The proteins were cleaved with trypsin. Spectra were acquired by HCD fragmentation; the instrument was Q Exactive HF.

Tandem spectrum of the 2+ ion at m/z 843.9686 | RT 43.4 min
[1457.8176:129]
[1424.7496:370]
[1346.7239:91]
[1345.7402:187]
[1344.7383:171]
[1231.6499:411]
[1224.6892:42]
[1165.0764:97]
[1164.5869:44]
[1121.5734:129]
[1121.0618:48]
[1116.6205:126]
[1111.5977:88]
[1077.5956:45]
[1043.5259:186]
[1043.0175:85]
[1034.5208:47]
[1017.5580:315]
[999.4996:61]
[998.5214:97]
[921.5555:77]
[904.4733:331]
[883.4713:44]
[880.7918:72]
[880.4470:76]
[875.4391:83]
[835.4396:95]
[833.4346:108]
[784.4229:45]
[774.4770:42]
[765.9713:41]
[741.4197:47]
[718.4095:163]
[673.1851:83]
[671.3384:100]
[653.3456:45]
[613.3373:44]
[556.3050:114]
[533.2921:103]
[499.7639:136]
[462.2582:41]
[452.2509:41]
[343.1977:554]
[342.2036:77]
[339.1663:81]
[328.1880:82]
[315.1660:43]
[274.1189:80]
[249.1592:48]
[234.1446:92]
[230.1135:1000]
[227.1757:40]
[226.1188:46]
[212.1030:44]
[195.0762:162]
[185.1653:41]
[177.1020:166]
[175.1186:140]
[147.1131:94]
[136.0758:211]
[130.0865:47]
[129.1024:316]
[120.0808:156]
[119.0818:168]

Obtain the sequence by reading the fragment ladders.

At charge 2+, a precursor m/z of 843.9686 gives a neutral mass of 1685.923 Da.

The y ladder begins at 19.018 (water plus a proton) and is read from the C-terminus:
y1 147.1131: +128.0953 = K
y2 234.1446: +87.0315 = S
y4 462.2582: +228.1136 = tentatively D + L/I, or E + V, order unknown
y5 533.2921: +71.0339 = A
y6 718.4095: +185.1174 = K(+57.02)
y7 833.4346: +115.0251 = D
y8 904.4733: +71.0387 = A
y9 1017.5580: +113.0847 = L/I
y10 1116.6205: +99.0625 = V
y11 1231.6499: +115.0294 = D
y12 1344.7383: +113.0884 = L/I
y13 1457.8176: +113.0793 = L/I
From the end of the y ladder to the whole peptide (MH+): 229.11 = tentatively Q + T, order unknown

b series | from N-terminus | start H+ (1.007):
b2 230.1135: +229.1062 = tentatively Q + T, order unknown
b3 343.1977: +113.0842 = L/I

So far the sequence reads [229.1062]LLDVLADK[Carbamidomethyl]A[228.1136]SK, with masses in place of the unread parts. I and L are not distinguished.

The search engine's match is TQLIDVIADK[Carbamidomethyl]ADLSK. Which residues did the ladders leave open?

229.1062 Da is TQ, whose residues add up to 229.106.
228.1136 Da is DL, whose residues add up to 228.111.
The peptide's calculated mass is 1685.920 Da.

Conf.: high, 90%
Interpreted peaks: 129.10 y(1)-H2O | 130.09 y(1)-NH3 | 147.11 y(1) | 212.10 b(2)-H2O | 227.18 LI internal | 230.11 b(2) | 234.14 y(2) | 328.19 IDV internal | 342.20 LID internal | 343.20 b(3) | 462.26 y(4) | 533.29 y(5) | 613.34 b(11)++ | 653.35 b(6)-NH3 | 718.41 y(6) | 833.43 y(7) | 904.47 y(8) | 1017.56 y(9) | 1116.62 y(10) | 1231.65 y(11) | 1344.74 y(12) | 1345.74 y(12) isotope | 1457.82 y(13)